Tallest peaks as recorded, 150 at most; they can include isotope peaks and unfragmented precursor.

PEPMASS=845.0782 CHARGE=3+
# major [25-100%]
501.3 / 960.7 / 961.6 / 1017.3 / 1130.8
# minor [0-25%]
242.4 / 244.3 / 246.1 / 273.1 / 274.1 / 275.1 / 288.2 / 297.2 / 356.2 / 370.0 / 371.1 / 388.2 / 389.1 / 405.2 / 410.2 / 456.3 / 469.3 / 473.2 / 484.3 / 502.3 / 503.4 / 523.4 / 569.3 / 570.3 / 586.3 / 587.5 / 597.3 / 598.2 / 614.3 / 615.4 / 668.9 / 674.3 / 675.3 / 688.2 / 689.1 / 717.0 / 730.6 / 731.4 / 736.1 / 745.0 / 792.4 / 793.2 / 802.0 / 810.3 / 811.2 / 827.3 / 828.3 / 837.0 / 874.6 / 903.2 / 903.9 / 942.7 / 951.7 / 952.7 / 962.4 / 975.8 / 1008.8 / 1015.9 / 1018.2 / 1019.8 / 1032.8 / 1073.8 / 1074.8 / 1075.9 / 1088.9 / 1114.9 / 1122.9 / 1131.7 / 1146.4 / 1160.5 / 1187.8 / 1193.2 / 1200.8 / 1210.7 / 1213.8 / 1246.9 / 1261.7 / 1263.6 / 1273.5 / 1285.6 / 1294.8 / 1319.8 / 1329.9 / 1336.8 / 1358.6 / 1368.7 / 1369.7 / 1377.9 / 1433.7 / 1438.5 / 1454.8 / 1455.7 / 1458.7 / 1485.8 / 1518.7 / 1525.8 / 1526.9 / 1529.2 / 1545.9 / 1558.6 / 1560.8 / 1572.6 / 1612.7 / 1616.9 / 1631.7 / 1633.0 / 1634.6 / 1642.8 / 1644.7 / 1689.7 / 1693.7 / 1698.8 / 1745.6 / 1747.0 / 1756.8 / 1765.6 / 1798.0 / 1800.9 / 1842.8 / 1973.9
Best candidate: C[Carbamidomethyl]LNLIS[Formyl]DSNINNSSVAEKEEIR - moderate, 75% or C[Carbamidomethyl]LNLISDS[Formyl]NINNSSVAEKEEIR - very weak, 15%
The peaks do not settle the modification site.
Species: Saccharomyces cerevisiae
Assignments for the first candidate: 960.7: y17^2, 1017.3: y18^2, 1130.8: y20^2, 501.3: b4, 388.2: b3, 1073.8: y19^2, 614.3: b5, 827.3: b7-NH3, 951.7: y17-H2O^2, 597.3: b5-NH3, 274.1: b2, 502.3: b4 M+1, 903.2: y16^2, 586.3: a5, 688.2: y12^2, 615.4: b5 M+1, 473.2: a4, 484.3: b4-NH3, 389.1: b3 M+1, 802.0: y14^2, 246.1: a2, 874.6: y7, 745.0: y13^2, 598.2: b5-NH3 M+1, 674.3: y5, 371.1: b3-NH3, 288.2: y2

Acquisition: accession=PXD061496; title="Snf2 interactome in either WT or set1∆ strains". Taxon: Saccharomyces cerevisiae. The sample: material: Snf2-GFP affinity purification; extract: GFP nanobody pull-down, in-gel trypsin digest. Digestion protease: trypsin. The experiment used Orbitrap Fusion as its mass spectrometer. MS2 resolution: low (0.5 m/z tolerance).